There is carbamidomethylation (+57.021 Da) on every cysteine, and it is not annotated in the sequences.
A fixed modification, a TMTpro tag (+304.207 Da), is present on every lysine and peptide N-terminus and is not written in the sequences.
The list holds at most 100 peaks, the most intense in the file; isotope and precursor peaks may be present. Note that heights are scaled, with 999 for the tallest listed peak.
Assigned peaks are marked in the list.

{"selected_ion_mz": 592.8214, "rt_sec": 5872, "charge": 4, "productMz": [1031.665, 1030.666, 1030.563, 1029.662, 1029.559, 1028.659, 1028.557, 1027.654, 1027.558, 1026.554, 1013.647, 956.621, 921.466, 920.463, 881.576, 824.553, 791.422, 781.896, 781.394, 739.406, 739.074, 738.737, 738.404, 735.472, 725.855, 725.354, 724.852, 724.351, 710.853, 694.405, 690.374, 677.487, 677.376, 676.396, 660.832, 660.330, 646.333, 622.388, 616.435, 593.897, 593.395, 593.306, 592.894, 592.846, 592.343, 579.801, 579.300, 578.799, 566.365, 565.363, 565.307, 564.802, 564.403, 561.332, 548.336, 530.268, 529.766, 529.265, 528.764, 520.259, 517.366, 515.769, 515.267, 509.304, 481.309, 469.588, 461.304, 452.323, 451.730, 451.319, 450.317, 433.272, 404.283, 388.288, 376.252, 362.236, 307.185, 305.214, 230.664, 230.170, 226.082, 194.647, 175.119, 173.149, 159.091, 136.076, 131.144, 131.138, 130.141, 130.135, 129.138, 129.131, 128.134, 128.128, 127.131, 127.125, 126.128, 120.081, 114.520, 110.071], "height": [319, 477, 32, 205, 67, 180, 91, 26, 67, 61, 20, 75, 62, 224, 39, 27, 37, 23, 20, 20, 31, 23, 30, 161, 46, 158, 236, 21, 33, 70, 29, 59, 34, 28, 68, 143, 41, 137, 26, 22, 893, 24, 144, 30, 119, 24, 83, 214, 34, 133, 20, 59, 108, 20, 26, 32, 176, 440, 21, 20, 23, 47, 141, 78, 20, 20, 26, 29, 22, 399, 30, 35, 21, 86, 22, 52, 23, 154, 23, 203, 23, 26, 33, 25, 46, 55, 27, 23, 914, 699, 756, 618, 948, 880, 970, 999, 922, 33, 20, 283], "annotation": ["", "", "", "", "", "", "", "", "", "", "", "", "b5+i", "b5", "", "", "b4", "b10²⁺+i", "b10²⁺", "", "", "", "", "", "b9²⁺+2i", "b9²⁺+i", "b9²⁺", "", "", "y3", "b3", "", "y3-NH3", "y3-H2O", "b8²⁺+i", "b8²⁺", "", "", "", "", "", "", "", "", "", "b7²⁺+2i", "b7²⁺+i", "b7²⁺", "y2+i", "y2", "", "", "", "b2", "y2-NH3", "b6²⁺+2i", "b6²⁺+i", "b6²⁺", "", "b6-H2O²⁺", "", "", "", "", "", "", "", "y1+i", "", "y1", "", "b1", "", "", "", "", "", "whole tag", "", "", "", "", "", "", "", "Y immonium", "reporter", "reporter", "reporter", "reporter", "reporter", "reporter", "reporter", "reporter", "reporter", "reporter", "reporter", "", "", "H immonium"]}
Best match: QQETEHVYELLENK
Confidence: very high, 99%
Other possibilities: n/a
Error: -0.1 ppm; Matched intensity: 70%; Cleavages seen: 13 of 13; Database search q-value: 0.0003; Stretches of unproven order: none

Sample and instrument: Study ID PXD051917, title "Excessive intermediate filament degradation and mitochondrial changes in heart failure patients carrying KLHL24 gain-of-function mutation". The sample originates from Homo sapiens. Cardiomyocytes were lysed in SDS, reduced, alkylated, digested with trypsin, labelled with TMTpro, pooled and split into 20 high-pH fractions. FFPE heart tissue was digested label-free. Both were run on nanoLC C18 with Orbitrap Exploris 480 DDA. The proteins had been digested by trypsin. For these measurements the instrument was Orbitrap Exploris 480 and fragmentation was done by HCD.